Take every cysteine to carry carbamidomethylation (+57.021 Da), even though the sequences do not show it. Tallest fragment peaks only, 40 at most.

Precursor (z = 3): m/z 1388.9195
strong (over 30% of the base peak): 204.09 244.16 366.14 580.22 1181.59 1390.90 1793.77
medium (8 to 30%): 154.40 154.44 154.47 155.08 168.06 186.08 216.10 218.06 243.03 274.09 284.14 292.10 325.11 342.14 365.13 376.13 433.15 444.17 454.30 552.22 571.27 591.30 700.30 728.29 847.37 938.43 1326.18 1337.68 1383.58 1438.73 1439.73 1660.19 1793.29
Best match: TNCGFPGITSDQCFDNGCCFDSSVTGVPWCFHPLPK (0.90)
Calculated mass: 4163.7369 Da
Intensity explained: 44%
Backbone bonds with an ion: 10 of 35
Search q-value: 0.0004
Neutral mass: 4163.737 Da
Annotated peaks: b(2) at 216.10; y(2) at 244.16; internal CGF at 365.13; b(3) at 376.13; b(4) at 433.15; internal PWC at 444.17; y(4) at 454.30; a(5) at 552.22; internal PGITSD at 571.27; b(5) at 580.22; y(9)(2+) at 591.30; internal PWCFH at 728.29; b(8) at 847.37; y(9) at 1181.59; y(11) at 1337.68; y(12) at 1438.73; y(12) isotope at 1439.73

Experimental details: Digestion protease: trypsin. Note that fragmentation was by HCD.